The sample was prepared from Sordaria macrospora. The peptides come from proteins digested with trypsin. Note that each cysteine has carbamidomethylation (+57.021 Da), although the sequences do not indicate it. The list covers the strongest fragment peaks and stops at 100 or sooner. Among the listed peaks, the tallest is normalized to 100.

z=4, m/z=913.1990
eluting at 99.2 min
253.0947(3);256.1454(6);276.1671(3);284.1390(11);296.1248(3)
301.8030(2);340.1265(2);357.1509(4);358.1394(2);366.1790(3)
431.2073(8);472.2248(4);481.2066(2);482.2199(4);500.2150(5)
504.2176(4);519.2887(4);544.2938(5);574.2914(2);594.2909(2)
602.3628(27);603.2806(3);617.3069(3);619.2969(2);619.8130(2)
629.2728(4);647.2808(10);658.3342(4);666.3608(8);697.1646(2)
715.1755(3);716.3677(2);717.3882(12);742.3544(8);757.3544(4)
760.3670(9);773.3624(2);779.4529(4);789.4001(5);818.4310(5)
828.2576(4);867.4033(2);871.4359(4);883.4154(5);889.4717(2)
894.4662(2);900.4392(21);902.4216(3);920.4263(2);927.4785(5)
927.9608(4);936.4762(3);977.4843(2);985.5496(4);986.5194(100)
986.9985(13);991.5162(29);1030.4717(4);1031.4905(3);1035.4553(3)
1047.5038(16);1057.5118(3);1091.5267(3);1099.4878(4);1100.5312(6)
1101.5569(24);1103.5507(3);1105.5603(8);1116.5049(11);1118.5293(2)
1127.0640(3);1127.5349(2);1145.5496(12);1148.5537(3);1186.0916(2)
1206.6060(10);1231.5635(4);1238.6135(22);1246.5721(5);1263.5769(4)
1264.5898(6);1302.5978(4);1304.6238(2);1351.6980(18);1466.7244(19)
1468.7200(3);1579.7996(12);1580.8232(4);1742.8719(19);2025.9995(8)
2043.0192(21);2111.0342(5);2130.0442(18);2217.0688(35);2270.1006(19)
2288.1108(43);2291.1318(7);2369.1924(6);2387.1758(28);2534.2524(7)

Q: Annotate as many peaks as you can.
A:
  276.1671 y2 +TR
  602.3628 y5 +NLV
  717.3882 y6 +N(deam)
  818.4310 y7 +T
  889.4717 y8 +A
  986.5194 y9 +P
  1101.5569 y10 +D
  1238.6135 y11 +H
  619.8130 y11²⁺
  1351.6980 y12 +L
  1466.7244 y13 +D
  1579.7996 y14 +I
  1742.8719 y15 +Y
  2043.0192 y18 +ATQ
  2130.0442 y19 +S
  2217.0688 y20 +S
  2288.1108 y21 +A
  2387.1758 y22 +V
  2534.2524 y23 +F
  500.2150 b4
  647.2808 b5 +F
  760.3670 b6 +I
  1116.5049 b9 +NNQ
  1263.5769 b10 +F
  977.4843 y17-H2O²⁺
  2025.9995 y18-NH3
  1100.5312 y20-NH3²⁺
  2270.1006 y21-H2O
  2369.1924 y22-H2O
  296.1248 b3-H2O
  629.2728 b5-H2O
  742.3544 b6-H2O
  1099.4878 b9-NH3
  253.0947 int(HD)
  256.1454 int(PW-CO)
  284.1390 int(PW)
  357.1509 int(NNQ)
  366.1790 int(DLH)
  431.2073 int(PWF)
  481.2066 int(DLHD)
  504.2176 int(NNQF)
  544.2938 int(PWFI)
  658.3342 int(PWFIN)

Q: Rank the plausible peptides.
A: DTPWFINNQFVASSATQYIDLHDPATN(deam)NLVTR (firm, 98%)

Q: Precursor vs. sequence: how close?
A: The calculated m/z comes out at 913.1944, for an error of +5.0 ppm.

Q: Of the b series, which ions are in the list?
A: b4, b5, b6, b9 and b10.

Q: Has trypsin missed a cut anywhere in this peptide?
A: None were missed.

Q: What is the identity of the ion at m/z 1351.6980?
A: The ion observed at m/z 1351.6980 is y12. It represents the last 12 residues (LHDPATNNLVTR), charge 1+.